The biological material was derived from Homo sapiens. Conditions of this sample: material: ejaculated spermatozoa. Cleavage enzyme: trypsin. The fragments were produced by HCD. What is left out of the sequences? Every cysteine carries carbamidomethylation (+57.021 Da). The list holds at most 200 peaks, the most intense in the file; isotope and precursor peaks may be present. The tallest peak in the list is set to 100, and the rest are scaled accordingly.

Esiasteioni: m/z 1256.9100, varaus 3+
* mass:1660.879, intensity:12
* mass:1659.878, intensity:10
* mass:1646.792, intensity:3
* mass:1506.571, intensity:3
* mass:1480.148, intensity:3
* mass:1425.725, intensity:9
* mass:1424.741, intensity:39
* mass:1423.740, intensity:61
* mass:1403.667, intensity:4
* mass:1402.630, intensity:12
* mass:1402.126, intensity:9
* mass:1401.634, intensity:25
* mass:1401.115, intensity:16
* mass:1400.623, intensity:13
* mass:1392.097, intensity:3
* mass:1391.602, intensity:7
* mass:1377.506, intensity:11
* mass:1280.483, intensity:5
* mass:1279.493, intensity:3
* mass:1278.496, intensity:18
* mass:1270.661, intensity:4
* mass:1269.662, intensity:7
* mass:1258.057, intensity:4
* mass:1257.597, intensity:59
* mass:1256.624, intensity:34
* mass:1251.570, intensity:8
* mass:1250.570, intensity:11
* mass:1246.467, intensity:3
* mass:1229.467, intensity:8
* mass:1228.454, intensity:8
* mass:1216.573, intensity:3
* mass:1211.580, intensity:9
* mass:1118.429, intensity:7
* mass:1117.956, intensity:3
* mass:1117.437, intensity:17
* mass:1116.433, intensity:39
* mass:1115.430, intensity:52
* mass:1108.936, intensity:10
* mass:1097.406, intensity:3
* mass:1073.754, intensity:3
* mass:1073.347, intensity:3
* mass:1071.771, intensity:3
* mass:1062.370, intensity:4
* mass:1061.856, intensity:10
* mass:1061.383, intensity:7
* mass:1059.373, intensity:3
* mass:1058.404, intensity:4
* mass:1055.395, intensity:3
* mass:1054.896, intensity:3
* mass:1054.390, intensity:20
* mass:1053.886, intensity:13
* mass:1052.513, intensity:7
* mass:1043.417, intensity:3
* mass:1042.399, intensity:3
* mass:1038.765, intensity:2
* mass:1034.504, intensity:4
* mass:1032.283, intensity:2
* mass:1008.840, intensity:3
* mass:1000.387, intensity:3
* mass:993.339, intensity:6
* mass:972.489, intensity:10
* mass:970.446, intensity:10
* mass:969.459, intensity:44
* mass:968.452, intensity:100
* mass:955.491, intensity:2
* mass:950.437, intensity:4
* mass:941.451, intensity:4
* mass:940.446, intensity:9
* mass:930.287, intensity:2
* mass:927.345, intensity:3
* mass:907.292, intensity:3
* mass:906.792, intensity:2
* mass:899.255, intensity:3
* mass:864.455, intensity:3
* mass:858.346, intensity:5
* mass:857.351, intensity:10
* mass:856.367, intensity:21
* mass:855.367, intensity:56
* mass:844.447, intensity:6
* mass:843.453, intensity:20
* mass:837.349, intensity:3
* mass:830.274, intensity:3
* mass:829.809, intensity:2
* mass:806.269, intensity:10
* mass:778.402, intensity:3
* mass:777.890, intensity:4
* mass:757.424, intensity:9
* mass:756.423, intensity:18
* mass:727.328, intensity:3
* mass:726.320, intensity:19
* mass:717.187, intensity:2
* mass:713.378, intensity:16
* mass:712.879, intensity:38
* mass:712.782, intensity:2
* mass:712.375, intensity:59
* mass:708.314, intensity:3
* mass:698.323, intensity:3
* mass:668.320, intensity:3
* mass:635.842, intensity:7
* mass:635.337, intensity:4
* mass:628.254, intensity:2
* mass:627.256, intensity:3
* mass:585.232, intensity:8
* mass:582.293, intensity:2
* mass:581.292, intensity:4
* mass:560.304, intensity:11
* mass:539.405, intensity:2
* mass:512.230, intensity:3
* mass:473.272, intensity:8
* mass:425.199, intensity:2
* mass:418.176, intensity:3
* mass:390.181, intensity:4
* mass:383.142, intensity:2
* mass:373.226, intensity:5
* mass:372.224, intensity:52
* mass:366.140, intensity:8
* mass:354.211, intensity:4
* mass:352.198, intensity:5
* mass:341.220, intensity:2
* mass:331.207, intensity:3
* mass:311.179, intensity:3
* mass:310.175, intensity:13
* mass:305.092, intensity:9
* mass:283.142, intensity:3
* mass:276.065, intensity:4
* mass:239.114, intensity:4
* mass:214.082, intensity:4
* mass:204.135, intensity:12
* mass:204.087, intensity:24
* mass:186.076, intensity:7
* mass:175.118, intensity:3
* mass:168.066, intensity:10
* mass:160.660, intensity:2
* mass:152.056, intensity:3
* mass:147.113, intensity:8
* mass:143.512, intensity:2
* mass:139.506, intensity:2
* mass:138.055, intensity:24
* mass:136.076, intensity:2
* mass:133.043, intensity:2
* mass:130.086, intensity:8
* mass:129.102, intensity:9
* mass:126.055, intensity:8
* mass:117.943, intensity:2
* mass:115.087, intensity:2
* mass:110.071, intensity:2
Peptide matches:
1. THLCDVEIPGQGPMCESNSTMPGPSLESPVSTPAGK at M+1 90%
Elemental formula: C156H251N43O57S4
Theoretical neutral mass: 3766.6947 Da
Matched intensity: 48%
Bonds covered: 17 of 35
Taxon: Homo sapiens
Observed mass: 3767.708 Da (M+1 peak)
Residues whose order the peaks leave open: T1-H2, P9-T20, P22-G23, P24-E27, P29-V30, P33-A34
Fragment ions: imm(H) 110.071 | y1-H2O 129.102 | y1-NH3 130.086 | imm(C(cam)) 133.043 | y1 147.113 | y2 204.135 | b2 239.114 | CD internal 276.065 | PGQ internal 283.142 | b3 352.198 | y4-H2O 354.211 | y4 372.224 | y4 isotope 373.226 | y5 473.272 | b4 512.230 | y6 560.304 | PGPSLE internal 581.292 | PGPSLE internal isotope 582.293 | b5 627.256 | b5 isotope 628.254 | y13++ 635.337 | y13++ isotope 635.842 | b6-H2O 708.314 | y15++ 712.375 | y15++ isotope 712.879 | y15++ 2nd isotope 713.378 | b6 726.320 | b6 isotope 727.328 | y8 756.423 | y8 isotope 757.424 | y16++ 777.890 | b7-H2O 837.349 | y9 843.453 | b7 855.367 | b7 isotope 856.367 | b8-H2O 950.437 | b8 968.452 | b8 isotope 969.459 | y13 1269.662 | y13 isotope 1270.661 | y28++ 1400.623 | y28++ isotope 1401.115 | y15 1423.740 | y15 isotope 1424.741